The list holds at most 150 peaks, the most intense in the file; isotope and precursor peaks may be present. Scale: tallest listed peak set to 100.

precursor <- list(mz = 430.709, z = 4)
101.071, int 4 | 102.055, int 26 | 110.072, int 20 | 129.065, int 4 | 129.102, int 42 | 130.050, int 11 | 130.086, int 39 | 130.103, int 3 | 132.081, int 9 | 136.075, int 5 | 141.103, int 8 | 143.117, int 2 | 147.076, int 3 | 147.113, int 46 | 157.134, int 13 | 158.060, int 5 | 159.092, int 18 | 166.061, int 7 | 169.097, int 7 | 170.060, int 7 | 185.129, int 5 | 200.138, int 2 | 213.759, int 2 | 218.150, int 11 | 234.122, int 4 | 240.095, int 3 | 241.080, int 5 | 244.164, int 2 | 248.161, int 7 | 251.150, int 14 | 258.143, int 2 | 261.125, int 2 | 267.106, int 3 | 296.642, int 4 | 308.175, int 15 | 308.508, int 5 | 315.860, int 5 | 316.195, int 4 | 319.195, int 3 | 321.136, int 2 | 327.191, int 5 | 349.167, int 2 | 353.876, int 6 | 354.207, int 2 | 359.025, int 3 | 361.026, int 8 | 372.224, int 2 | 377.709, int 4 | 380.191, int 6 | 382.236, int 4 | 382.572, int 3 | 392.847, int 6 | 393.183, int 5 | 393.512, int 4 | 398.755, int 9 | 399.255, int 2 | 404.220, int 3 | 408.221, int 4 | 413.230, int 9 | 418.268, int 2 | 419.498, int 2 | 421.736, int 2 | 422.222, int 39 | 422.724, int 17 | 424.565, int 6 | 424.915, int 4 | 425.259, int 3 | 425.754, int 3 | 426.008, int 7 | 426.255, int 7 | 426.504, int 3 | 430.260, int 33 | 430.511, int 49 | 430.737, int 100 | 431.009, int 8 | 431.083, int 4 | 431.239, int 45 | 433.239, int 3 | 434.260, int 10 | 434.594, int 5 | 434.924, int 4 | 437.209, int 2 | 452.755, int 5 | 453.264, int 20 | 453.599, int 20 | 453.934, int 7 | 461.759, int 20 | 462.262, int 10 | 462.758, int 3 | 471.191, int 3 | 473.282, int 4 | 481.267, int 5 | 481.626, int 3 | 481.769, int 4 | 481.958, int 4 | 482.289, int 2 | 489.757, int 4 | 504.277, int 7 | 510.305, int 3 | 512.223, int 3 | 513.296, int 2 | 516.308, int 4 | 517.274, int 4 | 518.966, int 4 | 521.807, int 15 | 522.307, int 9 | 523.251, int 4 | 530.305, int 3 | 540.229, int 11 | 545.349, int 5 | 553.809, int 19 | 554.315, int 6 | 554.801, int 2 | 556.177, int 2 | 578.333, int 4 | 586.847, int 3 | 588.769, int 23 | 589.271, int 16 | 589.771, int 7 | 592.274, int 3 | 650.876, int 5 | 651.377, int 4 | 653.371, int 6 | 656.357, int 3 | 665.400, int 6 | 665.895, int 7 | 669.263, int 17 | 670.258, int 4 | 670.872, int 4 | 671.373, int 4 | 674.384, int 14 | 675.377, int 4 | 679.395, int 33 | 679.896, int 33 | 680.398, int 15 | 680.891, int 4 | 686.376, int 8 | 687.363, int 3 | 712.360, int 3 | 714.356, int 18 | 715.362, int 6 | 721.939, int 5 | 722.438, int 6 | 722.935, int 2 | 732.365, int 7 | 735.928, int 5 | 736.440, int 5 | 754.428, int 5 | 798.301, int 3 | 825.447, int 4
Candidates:
- IHEGCEEPATHNALAK (99%)
PTMs: none
Formula: C72H114N22O25S
Bonds covered: 12 of 15
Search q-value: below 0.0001
Ion assignments: 147.113 (y1), 129.102 (y1-H2O), 130.086 (y1-NH3), 102.055 (imm E), 461.759 (y9++), 110.072 (imm H), 669.263 (b6), 308.175 (y9+++), 251.150 (b2), 540.229 (b5), 218.150 (y2), 462.262 (y9++ iso1), 413.230 (y8++), 380.191 (b3), 653.371 (y6), 754.428 (y7), 308.508 (y9+++ iso1), 327.191 (y6++), 452.755 (y9-H2O++), 516.308 (y5), 825.447 (y8), 517.274 (y10-H2O++), 377.709 (y7++), 798.301 (b7), 404.220 (y8-H2O++), 437.209 (b4), 200.138 (y2-H2O)

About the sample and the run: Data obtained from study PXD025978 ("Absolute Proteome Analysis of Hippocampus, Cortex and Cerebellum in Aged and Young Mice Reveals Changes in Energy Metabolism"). The material is from Mus musculus. Sample details: strain: C57BL/10J; extract: SDS lysate, MED FASP LysC and trypsin digest. The enzyme used for digestion was trypsin. The fragmentation method was HCD, and the measurements were made on Q Exactive HF.